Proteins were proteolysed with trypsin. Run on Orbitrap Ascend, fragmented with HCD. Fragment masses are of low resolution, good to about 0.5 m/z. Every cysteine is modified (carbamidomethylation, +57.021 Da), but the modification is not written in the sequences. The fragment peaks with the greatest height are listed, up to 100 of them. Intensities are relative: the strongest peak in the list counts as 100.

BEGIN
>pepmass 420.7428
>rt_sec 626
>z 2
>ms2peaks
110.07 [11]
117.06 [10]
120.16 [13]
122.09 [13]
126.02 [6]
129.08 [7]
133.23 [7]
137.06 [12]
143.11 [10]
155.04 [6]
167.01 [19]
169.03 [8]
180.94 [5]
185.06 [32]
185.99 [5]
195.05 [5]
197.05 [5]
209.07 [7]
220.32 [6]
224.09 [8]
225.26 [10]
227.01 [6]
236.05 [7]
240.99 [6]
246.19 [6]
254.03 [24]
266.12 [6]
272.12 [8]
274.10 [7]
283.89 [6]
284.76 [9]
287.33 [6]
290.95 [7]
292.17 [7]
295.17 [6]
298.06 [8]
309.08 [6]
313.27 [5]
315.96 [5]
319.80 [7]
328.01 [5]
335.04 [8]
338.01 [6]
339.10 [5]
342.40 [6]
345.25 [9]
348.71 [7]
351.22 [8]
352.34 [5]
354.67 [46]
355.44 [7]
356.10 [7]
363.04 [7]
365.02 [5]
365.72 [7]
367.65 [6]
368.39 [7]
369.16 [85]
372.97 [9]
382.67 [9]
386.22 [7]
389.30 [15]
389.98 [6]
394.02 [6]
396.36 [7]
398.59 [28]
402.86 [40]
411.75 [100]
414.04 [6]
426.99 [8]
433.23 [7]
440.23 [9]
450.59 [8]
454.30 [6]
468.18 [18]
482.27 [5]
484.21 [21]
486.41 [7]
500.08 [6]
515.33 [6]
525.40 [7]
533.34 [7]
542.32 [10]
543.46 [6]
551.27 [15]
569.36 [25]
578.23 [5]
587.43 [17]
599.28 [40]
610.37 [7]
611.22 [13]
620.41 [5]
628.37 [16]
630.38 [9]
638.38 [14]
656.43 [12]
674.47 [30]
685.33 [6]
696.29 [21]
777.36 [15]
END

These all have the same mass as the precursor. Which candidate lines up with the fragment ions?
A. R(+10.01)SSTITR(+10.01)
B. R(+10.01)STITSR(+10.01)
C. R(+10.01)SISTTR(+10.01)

B, which is R(+10.01)STITSR(+10.01). In terms of matched b and y ions, the counts are 7 for A, 13 for B and 8 for C.

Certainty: 99%
Identified fragments:
- 185.06: y1+
- 254.03: b2+
- 272.12: y2+
- 411.75: p-H2O++
- 468.18: b4+
- 486.41: y4+
- 551.27: b5-H2O+
- 569.36: b5+
- 587.43: y5+
- 638.38: b6-H2O+
- 656.43: b6+
- 674.47: y6+